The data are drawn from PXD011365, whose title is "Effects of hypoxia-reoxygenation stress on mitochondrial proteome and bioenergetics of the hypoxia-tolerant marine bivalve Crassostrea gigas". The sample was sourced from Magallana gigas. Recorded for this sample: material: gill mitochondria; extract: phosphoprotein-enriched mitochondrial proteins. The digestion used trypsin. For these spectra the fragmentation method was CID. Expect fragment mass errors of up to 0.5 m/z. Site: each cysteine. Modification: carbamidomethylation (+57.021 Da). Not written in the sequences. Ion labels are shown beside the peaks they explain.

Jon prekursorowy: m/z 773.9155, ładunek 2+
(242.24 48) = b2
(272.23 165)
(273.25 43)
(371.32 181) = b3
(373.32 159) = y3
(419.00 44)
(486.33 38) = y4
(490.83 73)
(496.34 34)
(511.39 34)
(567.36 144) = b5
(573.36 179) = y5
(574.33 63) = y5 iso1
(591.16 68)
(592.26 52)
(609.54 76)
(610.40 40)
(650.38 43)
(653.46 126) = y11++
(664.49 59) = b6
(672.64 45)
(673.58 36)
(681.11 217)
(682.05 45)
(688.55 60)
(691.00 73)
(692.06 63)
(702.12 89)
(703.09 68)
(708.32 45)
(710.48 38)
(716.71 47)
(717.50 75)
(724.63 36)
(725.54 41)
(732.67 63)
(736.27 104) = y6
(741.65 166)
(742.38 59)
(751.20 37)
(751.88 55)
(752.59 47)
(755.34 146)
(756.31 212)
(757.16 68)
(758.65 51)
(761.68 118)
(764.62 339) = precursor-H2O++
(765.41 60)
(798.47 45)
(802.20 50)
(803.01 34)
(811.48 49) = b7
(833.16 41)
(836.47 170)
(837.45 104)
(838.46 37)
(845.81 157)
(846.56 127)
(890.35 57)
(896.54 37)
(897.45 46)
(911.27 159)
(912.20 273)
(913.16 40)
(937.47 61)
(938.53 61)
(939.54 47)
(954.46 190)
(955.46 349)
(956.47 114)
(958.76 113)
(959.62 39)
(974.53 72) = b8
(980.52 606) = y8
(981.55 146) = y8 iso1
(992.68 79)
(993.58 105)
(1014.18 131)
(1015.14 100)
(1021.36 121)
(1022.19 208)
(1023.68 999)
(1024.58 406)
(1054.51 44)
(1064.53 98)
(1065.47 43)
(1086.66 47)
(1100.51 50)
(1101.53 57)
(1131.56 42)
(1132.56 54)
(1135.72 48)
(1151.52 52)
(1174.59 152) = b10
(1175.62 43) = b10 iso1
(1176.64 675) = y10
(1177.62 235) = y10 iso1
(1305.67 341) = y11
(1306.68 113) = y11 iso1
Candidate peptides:
1) IQEPVPFYSIPTR (prob. 99%)
Mods: none
Backbone bonds with an ion: 8 of 12
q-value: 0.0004